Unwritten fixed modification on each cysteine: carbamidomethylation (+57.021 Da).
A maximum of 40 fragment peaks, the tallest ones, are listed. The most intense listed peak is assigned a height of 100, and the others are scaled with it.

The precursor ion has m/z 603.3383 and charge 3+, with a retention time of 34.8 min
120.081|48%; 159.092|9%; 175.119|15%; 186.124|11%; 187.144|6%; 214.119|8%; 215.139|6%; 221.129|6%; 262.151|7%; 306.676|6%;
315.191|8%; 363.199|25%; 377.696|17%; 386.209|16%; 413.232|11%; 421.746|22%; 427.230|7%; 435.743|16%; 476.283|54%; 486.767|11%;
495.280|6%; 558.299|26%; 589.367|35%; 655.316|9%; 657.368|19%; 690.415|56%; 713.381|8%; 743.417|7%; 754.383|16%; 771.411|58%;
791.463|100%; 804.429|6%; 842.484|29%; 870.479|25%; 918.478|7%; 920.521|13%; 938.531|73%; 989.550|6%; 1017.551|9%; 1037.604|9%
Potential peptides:
1) RKGTDVNVFTTILTSR [near certain]
Chemical formula: C78H134N24O25
Calculated mass: 1806.9952 Da
Precursor error: -1.2 ppm
Explained intensity: 87%
Cleavages seen: 11 of 15
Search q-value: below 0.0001
Source protein: Annexin A1 (Anxa1, P10107)
Location: 213-228
Protein's organism: Mus musculus
Observed mass: 1806.993 Da
Peak assignments: 791.46 [y7], 938.53 [y8], 771.41 [b7], 690.42 [y6], 476.28 [y4], 120.08 [imm. F], 589.37 [y5], 842.48 [a8], 558.30 [b5], 363.20 [y3], 870.48 [b8], 657.37 [b6], 377.70 [b7-NH3 2+], 386.21 [b7 2+], 754.38 [b7-NH3], 435.74 [b8 2+], 175.12 [y1], 920.52 [y8-H2O], 186.12 [int. KG], 1017.55 [b9], 1037.60 [y9], 214.12 [int. VN], 427.23 [b8-NH3 2+], 743.42 [a7], 262.15 [y2], 187.14 [int. TI-CO], 215.14 [int. TI], 989.55 [a9]

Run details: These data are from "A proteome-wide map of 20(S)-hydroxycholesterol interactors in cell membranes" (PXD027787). Sample from Mus musculus. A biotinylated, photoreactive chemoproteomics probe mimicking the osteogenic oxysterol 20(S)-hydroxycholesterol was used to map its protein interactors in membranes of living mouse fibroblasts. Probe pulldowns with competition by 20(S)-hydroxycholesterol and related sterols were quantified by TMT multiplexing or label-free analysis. Biotinylated probe pulldowns from NIH3T3 cell lysates; on-bead reduction, alkylation and trypsin digestion; C18 stage-tip desalting; TMT6/TMT10 labelling or label-free; Orbitrap Eclipse with real-time search and Q Exactive HF. Sample conditions: strain: NIH3T3; material: cell lysate; extract: biotinylated 20(S)-hydroxycholesterol probe pulldown. Protein digestion was performed with trypsin. Tandem mass spectra were obtained by HCD.